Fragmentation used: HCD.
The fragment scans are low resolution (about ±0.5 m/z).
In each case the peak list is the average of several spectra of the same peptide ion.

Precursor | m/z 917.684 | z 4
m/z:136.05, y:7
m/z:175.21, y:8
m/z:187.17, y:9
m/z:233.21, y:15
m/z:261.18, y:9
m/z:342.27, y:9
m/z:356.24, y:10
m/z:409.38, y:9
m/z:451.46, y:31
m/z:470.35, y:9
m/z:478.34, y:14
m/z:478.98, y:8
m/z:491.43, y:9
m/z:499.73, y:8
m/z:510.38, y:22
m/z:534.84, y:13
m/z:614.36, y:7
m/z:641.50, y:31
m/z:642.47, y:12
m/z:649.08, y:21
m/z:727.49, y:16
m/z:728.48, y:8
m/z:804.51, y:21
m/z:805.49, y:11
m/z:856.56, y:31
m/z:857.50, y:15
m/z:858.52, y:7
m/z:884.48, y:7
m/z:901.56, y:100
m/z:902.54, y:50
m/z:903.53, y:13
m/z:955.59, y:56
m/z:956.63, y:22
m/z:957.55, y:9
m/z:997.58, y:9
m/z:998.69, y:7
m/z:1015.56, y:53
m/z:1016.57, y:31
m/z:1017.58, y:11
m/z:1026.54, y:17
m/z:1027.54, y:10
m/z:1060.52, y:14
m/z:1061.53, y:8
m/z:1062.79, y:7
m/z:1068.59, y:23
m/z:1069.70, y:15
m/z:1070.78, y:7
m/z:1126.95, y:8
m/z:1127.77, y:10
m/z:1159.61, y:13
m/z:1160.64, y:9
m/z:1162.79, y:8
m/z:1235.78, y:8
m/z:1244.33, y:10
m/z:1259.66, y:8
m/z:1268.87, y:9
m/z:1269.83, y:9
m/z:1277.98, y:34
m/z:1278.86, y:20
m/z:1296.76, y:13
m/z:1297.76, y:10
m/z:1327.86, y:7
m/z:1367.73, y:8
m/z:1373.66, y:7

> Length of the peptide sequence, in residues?
32 residues.

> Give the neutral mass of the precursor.
With 1.00728 as the proton mass, (m/z − 1.00728) × 4 = 3666.707 Da.

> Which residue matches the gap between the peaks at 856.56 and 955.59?
With a residue mass of 99.07, valine (V) matches the gap of 99.03.

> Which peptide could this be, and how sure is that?
AFHNSGIEVILDVVYNHTNEADDVNPYMTSFR
Match confidence: 99%

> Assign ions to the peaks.
* 901.56 = y7
* 955.59 = b9
* 1015.56 = y8
* 902.54 = y7 isotope
* 1277.98 = b23(2+)
* 451.46 = y7(2+)
* 641.50 = y5
* 856.56 = b8
* 1016.57 = y8 isotope
* 1068.59 = b10
* 956.63 = b9 isotope
* 510.38 = y4
* 804.51 = y6
* 649.08 = b12(2+)
* 727.49 = b7
* 857.50 = b8 isotope
* 1069.70 = b10 isotope
* 478.34 = b9(2+)
* 534.84 = b10(2+)
* 1296.76 = b12
* 642.47 = y5 isotope
* 805.49 = y6 isotope
* 1297.76 = b12 isotope
* 1244.33 = y21(2+)
* 356.24 = b3
* 1268.87 = b23-H2O(2+) or a12
* 470.35 = b4
* 409.38 = y3
* 1162.79 = b21(2+)
* 728.48 = b7 isotope
* 175.21 = y1
* 1062.79 = b19(2+)
* 136.05 = imm. Y
* 614.36 = b6
* 884.48 = y7-NH3